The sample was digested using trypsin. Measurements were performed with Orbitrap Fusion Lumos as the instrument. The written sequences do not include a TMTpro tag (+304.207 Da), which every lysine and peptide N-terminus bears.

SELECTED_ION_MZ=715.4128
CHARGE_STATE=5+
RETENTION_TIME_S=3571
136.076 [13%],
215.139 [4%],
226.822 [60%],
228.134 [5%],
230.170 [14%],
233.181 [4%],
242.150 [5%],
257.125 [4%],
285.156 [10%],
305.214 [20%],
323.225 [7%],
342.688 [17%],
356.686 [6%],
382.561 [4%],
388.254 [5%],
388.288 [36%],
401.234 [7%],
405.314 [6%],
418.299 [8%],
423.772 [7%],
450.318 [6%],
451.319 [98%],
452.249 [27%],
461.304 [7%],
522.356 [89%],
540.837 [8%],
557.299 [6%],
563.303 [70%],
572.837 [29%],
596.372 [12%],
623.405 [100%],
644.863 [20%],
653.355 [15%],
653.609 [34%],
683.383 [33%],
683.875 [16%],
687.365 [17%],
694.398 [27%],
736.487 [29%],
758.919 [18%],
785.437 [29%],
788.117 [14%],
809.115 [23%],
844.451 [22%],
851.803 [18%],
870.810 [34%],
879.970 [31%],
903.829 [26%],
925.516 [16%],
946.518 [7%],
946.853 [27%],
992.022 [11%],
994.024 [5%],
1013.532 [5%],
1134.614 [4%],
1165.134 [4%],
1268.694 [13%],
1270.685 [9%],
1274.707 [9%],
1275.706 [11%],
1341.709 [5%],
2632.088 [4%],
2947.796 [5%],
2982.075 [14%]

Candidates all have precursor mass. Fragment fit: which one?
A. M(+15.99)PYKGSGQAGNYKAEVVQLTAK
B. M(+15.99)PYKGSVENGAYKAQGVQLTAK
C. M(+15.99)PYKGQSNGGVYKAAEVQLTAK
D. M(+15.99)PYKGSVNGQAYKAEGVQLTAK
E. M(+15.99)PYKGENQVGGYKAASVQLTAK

B - M(+15.99)PYKGSVENGAYKAQGVQLTAK.

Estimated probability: 0.99
Interpreted peaks:
| m/z | ion |
|---|---|
| 136.08 | imm. Y |
| 215.14 | int. LT |
| 228.13 | int. VQ |
| 242.15 | int. QL |
| 257.13 | int. AQG |
| 285.16 | int. QGV |
| 305.21 | intact tag |
| 423.77 | y(5)-H2O++ |
| 451.32 | y(1) |
| 452.25 | b(1) |
| 522.36 | y(2) |
| 572.84 | b(4)++ |
| 596.37 | int. YK |
| 623.41 | y(3) |
| 644.86 | b(6)++ |
| 694.40 | b(7)++ |
| 736.49 | y(4) |
| 758.92 | b(8)++ |
| 785.44 | b(13)+++ |
| 809.12 | b(14)+++ |
| 844.45 | b(10)++ |
| 851.80 | b(15)+++ |
| 870.81 | b(16)+++ |
| 879.97 | b(11)++ |
| 903.83 | b(17)+++ |
| 946.52 | b(18)+++ |
| 1268.69 | b(15)-NH3++ |